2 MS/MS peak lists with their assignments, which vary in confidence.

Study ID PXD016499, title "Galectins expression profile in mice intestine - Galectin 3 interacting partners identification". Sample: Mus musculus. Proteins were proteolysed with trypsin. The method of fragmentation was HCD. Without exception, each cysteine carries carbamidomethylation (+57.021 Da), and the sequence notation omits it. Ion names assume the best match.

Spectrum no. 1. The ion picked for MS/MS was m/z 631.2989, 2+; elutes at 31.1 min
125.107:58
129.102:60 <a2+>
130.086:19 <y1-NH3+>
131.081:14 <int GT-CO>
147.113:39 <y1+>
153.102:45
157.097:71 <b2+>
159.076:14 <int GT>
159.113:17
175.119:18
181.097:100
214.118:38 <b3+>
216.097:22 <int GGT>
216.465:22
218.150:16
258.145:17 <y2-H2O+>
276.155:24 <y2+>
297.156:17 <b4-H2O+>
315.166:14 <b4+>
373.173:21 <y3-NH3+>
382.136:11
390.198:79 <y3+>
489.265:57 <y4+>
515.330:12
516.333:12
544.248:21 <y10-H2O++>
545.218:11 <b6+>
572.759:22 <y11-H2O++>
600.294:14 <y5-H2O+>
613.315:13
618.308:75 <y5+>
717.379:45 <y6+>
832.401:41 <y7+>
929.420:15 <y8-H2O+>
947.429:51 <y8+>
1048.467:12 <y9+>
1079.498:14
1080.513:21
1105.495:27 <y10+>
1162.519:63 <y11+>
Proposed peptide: VGGTS[Formyl]DVEVNEK, probable, 90%
Error: -0.1 ppm; Backbone bonds with an ion: 11 of 11; Protein match: 60 kDa heat shock protein, mitochondrial (Hspd1, P63038); Organism: Mus musculus; Precursor neutral mass: 1260.583 Da

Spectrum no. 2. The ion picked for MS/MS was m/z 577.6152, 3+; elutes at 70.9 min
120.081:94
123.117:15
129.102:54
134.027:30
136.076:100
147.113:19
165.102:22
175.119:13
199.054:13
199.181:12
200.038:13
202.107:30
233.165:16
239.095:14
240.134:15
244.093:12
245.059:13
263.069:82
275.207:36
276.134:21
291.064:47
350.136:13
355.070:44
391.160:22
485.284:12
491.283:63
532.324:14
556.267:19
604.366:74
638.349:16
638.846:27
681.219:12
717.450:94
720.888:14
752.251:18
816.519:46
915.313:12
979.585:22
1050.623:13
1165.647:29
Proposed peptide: no confident match
Precursor neutral mass: 1729.824 Da